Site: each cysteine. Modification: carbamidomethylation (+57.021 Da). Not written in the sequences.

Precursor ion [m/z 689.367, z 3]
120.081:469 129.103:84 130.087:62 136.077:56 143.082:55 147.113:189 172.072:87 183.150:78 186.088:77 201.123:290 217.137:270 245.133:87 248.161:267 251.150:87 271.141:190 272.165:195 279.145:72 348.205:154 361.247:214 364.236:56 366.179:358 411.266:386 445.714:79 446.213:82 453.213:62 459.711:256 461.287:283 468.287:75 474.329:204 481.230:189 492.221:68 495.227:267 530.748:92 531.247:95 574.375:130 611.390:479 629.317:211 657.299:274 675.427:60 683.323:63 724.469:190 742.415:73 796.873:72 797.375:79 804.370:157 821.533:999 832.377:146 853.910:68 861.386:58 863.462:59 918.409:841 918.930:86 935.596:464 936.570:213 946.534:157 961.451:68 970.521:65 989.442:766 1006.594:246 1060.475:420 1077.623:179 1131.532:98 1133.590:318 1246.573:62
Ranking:
#1 DLHSGFFGGAAANPIHILTK [99%]
PTMs: none | Molecular formula: C95H144N26O26 | Monoisotopic mass: 2065.0745 Da | Explained intensity: 74% | Backbone bonds with an ion: 16 of 19 | Precursor neutral mass: 2065.079 Da | Order not fixed by the main ion series: D1-H3, G5-F6
Interpreted peaks:
821.533 → y_7
918.409 → b_9
989.442 → b_10
611.390 → y_5
120.081 → F immonium
1060.475 → b_11
411.266 → y_7++
366.179 → b_3
201.123 → a_2
461.287 → internal PIHI
657.299 → b_6
248.161 → y_2
495.227 → b_10++
459.711 → b_9++
1006.594 → y_9
361.247 → y_3
474.329 → y_4
271.141 → internal GAAA
724.469 → y_6
147.113 → y_1
1077.623 → y_10
804.370 → b_7
348.205 → internal PIH
574.375 → internal PIHIL
1131.532 → b_12
531.247 → b_11++ isotope
530.748 → b_11++
251.150 → internal LH
129.103 → y_1-H2O
797.375 → b_16++ isotope
186.088 → internal AN
468.287 → y_8++
796.873 → b_16++
961.451 → a_10
492.221 → b_5-H2O
453.213 → b_4
130.087 → y_1-NH3
861.386 → b_8
364.236 → internal IHI
143.082 → internal AA

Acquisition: Species: Brucella abortus. Cells were washed, sonicated in lysis buffer, then proteins were reduced, alkylated and trypsin-digested in solution. Nano-LC C18, 195 min gradient, Q Exactive HF, data-dependent top-15 HCD, label-free quantification with Proteome Discoverer/SEQUEST. The sample: strain: 104-M; material: cells. Cleaved with trypsin.